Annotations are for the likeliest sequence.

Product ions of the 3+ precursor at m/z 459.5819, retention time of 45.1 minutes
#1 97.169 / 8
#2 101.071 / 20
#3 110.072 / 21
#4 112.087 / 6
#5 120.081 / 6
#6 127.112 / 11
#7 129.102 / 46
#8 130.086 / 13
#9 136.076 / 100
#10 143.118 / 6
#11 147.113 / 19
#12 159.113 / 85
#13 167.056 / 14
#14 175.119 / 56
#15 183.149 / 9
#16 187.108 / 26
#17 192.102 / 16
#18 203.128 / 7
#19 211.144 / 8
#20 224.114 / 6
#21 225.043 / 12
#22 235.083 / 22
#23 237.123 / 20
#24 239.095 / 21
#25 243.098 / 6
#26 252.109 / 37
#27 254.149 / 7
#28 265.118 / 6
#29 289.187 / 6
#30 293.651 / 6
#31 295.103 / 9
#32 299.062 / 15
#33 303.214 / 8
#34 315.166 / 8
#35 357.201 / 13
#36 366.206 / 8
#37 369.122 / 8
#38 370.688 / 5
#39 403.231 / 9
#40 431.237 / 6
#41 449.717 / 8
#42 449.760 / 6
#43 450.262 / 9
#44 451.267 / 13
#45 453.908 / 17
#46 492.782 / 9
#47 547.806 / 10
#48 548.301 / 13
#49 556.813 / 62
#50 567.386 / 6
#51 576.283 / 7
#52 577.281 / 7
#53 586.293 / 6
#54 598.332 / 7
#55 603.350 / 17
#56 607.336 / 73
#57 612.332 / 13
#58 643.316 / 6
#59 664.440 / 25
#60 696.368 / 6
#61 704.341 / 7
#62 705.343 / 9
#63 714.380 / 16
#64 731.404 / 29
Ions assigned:
101.071: imm. Q
112.087: imm. R-NH3
136.076: imm. Y
175.119: y1
237.123: a2
265.118: b2
303.214: y2
357.201: y6-H2O^2+
366.206: y6^2+
453.908: prec-NH3^3+
492.782: y8^2+
547.806: y9-H2O^2+
548.301: y9-NH3^2+
556.813: y9^2+
598.332: y10-H2O^2+
607.336: y10^2+
714.380: y6-NH3
731.404: y6
Sequence: YTQRPEN(deam)ALKR
Estimated confidence: medium
Neutral mass: 1375.724 Da

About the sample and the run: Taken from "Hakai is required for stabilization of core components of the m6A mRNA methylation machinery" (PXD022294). Taxonomy: Drosophila melanogaster. Experimental condition: strain: S2R+; material: cells; genotype: control knockdown (lacZ dsRNA). Proteolysis: trypsin. These are HCD spectra acquired on Q Exactive Plus.